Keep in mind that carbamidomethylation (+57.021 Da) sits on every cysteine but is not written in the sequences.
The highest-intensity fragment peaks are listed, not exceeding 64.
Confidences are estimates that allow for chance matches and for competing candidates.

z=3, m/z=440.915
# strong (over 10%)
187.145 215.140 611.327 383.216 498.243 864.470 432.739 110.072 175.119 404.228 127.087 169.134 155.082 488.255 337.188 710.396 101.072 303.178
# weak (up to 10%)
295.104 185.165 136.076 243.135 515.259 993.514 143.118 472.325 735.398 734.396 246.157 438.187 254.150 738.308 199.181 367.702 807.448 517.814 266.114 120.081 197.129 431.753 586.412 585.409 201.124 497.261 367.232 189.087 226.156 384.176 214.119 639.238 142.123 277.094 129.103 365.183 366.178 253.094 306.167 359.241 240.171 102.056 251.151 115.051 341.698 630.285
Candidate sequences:
* TLIEGPVLDHAR (99%)
Modifications: none; Explained intensity: 64%; Protein match: Acetylornithine aminotransferase (argD, A0A0S4KP51); Precursor neutral mass: 1319.723 Da; Order taken from the database: T1-L2, P6-V7
Fragment ions: 175.119 is y1 +R, 246.157 is y2 +A, 383.216 is y3 +H, 498.243 is y4 +D, 611.327 is y5 +L, 306.167 is y5^2+, 807.448 is y7 +PV, 404.228 is y7^2+, 864.470 is y8 +G, 432.739 is y8^2+, 993.514 is y9 +E, 497.261 is y9^2+, 215.140 is b2 +TL, 488.255 is y9-H2O^2+, 197.129 is b2-H2O, 187.145 is a2, 127.087 is int. GP-CO, 155.082 is int. GP, 243.135 is int. IE, 253.094 is int. DH, 254.150 is int. GPV, 366.178 is int. LDH, 367.232 is int. GPVL, 102.056 is immonium E, 110.072 is immonium H

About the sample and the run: Organism of origin: Candidatus Nitrospira inopinata. Proteomics of the comammox bacterium Nitrospira inopinata grown on guanidine or ammonium as sole substrate. The design compares protein expression between the two substrate treatments, with replicate cultures. Digestion: trypsin. How were the spectra acquired? On Q Exactive HF, using HCD.